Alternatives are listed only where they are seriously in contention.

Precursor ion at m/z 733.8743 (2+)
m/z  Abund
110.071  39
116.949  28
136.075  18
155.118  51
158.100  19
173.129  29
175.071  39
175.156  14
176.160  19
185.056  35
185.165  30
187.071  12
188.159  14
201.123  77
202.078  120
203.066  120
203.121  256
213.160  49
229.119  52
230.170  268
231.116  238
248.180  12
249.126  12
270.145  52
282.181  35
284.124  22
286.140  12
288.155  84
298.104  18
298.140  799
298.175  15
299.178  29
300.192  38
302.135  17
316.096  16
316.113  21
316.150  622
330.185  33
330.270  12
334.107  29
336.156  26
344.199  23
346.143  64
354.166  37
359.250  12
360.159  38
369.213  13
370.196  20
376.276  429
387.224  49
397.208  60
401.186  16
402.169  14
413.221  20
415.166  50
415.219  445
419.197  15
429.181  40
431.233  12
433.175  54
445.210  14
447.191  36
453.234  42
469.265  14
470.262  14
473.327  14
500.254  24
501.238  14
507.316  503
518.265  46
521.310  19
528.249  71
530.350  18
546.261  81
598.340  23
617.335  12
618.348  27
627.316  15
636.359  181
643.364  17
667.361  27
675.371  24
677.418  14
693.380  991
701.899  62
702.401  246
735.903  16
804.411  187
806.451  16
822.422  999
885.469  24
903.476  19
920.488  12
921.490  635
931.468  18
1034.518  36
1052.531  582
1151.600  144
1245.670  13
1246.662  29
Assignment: DSIVMVEGEMK[+229.1629], firm
Fragment annotation: 822.42 is y5+; 693.38 is y4+; 298.14 is b3-H2O+; 921.49 is y6+; 316.15 is b3+; 1052.53 is y7+; 507.32 is y2+; 415.22 is b4+; 376.28 is y1+; 230.17 is intact tag; 203.12 is internal VM-CO; 231.12 is internal VM; 804.41 is y5-H2O+; 636.36 is y3+; 1151.60 is y8+; 203.07 is b2+; 288.16 is a3+; 546.26 is b5+; 201.12 is internal SI; 528.25 is b5-H2O+; 397.21 is b4-H2O+; 229.12 is internal VE; 213.16 is internal IV; 387.22 is a4+; 518.27 is a5+; 175.07 is a2+; 300.19 is internal SIV; 360.16 is internal MVE; 1034.52 is y7-H2O+; 282.18 is internal SIV-H2O; 185.06 is b2-H2O+; 330.19 is internal VMV; 185.17 is internal IV-CO; 173.13 is internal SI-CO; 667.36 is y10-H2O++; 618.35 is y3-H2O+; 675.37 is y4-H2O+; 344.20 is internal IVM; 316.11 is internal EGE; 903.48 is y6-H2O+; 298.10 is internal EGE-H2O; 627.32 is b6-H2O+; 359.25 is y1-NH3+; 286.14 is internal VEG; 431.23 is internal SIVM; 187.07 is internal EG

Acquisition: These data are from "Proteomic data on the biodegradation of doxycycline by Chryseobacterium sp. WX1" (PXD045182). The sample was obtained from Chryseobacterium sp. P567. Sample conditions: strain: WX1; material: cells; time: 24 h; medium: doxycycline degradation medium. The peptides result from digestion with trypsin. MS instrument: Orbitrap Exploris 480 | fragmentation: HCD.